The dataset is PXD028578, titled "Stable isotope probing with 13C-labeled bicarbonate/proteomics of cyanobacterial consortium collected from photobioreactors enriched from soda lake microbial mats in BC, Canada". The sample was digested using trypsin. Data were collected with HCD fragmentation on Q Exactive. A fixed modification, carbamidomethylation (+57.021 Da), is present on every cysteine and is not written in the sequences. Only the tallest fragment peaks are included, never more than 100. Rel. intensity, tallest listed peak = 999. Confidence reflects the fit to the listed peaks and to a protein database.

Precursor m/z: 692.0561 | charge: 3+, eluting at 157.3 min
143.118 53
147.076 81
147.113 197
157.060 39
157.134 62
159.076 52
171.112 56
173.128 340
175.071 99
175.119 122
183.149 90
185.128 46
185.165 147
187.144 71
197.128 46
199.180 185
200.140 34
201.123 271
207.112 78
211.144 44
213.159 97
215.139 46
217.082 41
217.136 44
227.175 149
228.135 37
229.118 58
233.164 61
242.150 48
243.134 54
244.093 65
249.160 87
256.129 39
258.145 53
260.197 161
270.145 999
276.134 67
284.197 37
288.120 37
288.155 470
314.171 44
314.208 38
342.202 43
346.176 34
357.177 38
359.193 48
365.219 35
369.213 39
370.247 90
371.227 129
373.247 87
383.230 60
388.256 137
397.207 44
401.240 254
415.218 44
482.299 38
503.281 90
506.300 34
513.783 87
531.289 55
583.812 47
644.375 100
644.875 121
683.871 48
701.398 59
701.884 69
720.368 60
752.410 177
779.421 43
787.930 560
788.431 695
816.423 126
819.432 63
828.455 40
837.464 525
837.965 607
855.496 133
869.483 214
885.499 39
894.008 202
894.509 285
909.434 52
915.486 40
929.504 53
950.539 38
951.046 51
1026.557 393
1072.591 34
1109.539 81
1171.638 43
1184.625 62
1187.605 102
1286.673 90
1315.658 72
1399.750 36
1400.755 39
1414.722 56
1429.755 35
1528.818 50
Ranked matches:
  SSLLVATDIYRPAAIDQLK - very strong, 99%
Modifications: none
Share of listed intensity explained: 72%
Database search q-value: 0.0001
Measured neutral mass: 2073.146 Da
Ion assignments: 270.15 [b3-H2O]; 788.43 [y14²⁺ M+1]; 837.97 [y15²⁺ M+1]; 787.93 [y14²⁺]; 837.46 [y15²⁺]; 288.16 [b3]; 173.13 [int SL-CO]; 894.51 [y16²⁺ M+1]; 201.12 [int SL]; 401.24 [b4]; 894.01 [y16²⁺]; 147.11 [y1]; 199.18 [int LL-CO]; 752.41 [y13²⁺]; 260.20 [y2]; 227.18 [int LL]; 185.17 [int LV-CO]; 388.26 [y3]; 855.50 [y8]; 371.23 [y3-NH3]; 644.88 [y11²⁺ M+1]; 644.38 [y11²⁺]; 175.07 [b2]; 213.16 [int LV]; 370.25 [y3-H2O]; 503.28 [y4]; 373.25 [a4]; 147.08 [a2]; 701.88 [y12²⁺]; 244.09 [int DQ]; 157.13 [int AI-CO]; 383.23 [b4-H2O]; 229.12 [int DI]; 171.11 [int VA]; 143.12 [int VA-CO]; 951.05 [y17²⁺ M+1]; 242.15 [int QL]; 185.13 [int AI]; 779.42 [y14-NH3²⁺]; 217.08 [int TD]; 828.46 [y15-H2O²⁺]; 157.06 [b2-H2O]; 885.50 [y16-NH3²⁺]; 314.21 [int SLL]; 357.18 [int IDQ]; 950.54 [y17²⁺]; 482.30 [b5-H2O]; 284.20 [int LVA]; 288.12 [int ATD]; 506.30 [y9²⁺]